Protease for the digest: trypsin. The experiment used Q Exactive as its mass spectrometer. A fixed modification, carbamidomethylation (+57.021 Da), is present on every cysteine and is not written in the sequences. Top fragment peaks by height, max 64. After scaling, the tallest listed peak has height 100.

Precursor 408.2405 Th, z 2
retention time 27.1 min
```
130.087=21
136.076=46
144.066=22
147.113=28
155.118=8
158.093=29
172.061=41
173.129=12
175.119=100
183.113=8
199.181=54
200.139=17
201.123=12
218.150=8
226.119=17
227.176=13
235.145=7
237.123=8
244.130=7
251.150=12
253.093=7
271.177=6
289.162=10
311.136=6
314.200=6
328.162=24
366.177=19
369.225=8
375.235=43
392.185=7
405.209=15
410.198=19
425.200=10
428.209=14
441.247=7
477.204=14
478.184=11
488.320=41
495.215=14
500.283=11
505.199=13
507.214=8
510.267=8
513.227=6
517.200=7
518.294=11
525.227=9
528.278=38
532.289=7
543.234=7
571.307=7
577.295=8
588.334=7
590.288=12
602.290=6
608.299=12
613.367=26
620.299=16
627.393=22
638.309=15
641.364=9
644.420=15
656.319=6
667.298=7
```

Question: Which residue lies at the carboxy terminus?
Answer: Arginine, i.e. R.

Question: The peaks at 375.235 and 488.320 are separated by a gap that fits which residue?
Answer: Between the peaks lies a gap of 113.085, matching leucine or isoleucine (L/I), for which the residue mass is 113.084.

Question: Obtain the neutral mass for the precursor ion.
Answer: Subtract 1.00728 from the m/z and multiply the result by 2: 814.466 Da.

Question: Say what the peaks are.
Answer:
  158.093 y_1-NH3
  175.119 y_1
  271.177 y_2-NH3
  311.136 b_3-NH3
  328.162 b_3
  375.235 y_3
  441.247 b_4
  488.320 y_4
  500.283 a_5
  510.267 b_5-H2O
  528.278 b_5
  613.367 a_6
  641.364 b_6

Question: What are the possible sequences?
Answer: NNVLSIR (0.85); else anything else (0.15)

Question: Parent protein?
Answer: Olfactomedin 4 (OLFM4, F7DPZ6), residues 196 to 202.

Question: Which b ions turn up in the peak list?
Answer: b3, b4, b5 and b6.

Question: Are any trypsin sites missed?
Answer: None.

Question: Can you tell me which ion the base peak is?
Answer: That's y_1 at m/z 175.119, in other words the last residue (R), charge 1+.